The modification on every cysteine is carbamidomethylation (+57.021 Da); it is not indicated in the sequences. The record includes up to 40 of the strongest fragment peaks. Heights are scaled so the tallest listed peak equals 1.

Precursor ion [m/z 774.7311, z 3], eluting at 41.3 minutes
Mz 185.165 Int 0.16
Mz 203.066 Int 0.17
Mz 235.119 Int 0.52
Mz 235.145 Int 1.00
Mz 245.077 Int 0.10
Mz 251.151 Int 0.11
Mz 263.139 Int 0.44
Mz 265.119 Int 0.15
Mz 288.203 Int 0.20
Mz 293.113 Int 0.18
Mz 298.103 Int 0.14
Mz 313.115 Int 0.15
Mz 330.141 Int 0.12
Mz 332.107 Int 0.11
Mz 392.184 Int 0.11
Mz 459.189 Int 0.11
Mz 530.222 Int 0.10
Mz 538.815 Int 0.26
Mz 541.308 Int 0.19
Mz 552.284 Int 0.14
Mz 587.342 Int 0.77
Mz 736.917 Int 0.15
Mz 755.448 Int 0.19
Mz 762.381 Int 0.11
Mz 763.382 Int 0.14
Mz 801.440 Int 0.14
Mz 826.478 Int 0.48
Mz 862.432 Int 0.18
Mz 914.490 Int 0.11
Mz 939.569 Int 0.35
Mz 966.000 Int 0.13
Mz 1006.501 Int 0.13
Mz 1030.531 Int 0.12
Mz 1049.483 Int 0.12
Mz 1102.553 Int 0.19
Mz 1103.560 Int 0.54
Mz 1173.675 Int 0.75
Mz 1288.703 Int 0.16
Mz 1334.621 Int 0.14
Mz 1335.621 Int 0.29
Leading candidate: VYESNQEAIDPHLATISGHLK (very strong)
Mods: none; Chemical formula: C102H160N28O34; Mass error: +2.7 ppm; Share of listed intensity explained: 71%; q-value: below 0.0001; Observed mass: 2321.171 Da
Explained peaks:
PH internal 235.12
a2 235.15
HL internal 251.15
b2 263.14
YE-CO internal 265.12
YE internal 293.11
SNQ internal 330.14
b3 392.18
y10++ 538.82
y5 541.31
y11++ 587.34
y14++ 736.92
y7 755.45
y15++ 801.44
y8 826.48
y9 939.57
y18++ 966.00
y19++ 1030.53
y20-NH3++ 1103.56
y11 1173.68
y12 1288.70

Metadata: enzyme=trypsin. These are HCD spectra.